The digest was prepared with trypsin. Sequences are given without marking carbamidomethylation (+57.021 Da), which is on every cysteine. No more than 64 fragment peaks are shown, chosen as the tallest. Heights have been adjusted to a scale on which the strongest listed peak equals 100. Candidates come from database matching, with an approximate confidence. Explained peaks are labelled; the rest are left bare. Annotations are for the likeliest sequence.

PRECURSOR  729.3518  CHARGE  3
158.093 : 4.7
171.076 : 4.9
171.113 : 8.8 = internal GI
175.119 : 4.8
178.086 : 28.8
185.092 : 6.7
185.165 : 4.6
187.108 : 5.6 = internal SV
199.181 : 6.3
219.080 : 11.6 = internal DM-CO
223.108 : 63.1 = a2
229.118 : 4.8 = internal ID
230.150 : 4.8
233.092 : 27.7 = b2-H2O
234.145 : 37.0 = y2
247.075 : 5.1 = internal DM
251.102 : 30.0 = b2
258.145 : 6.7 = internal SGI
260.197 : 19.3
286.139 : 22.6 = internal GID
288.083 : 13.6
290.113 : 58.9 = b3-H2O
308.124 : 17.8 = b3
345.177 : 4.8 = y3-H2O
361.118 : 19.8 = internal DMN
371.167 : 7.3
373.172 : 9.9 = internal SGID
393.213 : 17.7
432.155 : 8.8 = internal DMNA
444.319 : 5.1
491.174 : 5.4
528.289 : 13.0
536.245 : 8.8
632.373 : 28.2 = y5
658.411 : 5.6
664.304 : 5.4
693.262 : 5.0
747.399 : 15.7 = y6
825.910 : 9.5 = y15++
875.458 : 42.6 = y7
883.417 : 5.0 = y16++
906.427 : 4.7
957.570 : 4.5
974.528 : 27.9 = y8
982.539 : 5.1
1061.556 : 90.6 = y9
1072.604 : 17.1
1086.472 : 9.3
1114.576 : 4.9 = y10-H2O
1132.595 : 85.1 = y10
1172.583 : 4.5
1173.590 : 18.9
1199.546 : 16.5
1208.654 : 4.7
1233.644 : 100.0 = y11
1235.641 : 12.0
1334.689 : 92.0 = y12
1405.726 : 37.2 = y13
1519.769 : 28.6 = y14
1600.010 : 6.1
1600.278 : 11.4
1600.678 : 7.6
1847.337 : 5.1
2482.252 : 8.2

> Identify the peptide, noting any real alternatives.
YSGIDMNATTASVQDRIESK
Assignment confidence: almost certain, 99%